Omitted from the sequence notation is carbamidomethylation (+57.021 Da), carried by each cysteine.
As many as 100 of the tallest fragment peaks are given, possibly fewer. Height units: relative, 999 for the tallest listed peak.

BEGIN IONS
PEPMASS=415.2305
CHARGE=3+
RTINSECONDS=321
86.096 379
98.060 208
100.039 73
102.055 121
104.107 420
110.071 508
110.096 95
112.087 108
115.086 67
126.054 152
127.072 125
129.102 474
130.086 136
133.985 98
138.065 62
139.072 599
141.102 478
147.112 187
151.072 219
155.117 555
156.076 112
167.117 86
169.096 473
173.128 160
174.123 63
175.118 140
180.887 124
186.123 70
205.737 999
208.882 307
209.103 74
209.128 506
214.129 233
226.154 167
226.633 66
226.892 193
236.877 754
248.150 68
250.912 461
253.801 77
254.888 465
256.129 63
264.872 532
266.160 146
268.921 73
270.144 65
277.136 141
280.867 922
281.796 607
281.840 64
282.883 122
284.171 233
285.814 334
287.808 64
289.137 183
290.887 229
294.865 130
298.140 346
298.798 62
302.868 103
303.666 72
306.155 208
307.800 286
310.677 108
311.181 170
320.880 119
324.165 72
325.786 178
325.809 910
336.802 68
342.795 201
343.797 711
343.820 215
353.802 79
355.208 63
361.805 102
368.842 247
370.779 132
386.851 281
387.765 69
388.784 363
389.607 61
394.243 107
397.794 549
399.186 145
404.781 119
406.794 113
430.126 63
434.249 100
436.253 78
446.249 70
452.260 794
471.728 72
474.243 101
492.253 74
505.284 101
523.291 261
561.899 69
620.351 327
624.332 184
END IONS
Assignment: [+26.0157]-AKPAETPAPAHK
Match probability: 80%
Matched peaks:
m/z 147.112: y1
m/z 284.171: y2
m/z 355.208: y3
m/z 452.260: y4
m/z 226.633: y4 2+
m/z 620.351: y6
m/z 310.677: y6 2+
m/z 98.060: b1
m/z 226.154: b2
m/z 394.243: b4
m/z 624.332: b6
m/z 129.102: y1-H2O
m/z 130.086: y1-NH3
m/z 266.160: y2-H2O
m/z 434.249: y4-H2O
m/z 209.128: b2-NH3
m/z 303.666: b6-H2O 2+
m/z 102.055: immonium E
m/z 110.071: immonium H

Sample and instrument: The sample was prepared from Mus musculus. Recorded for this sample: treatment: anti-DBT antibody pull-down. Proteins were digested with trypsin. Instrument and fragmentation method: Q Exactive, HCD.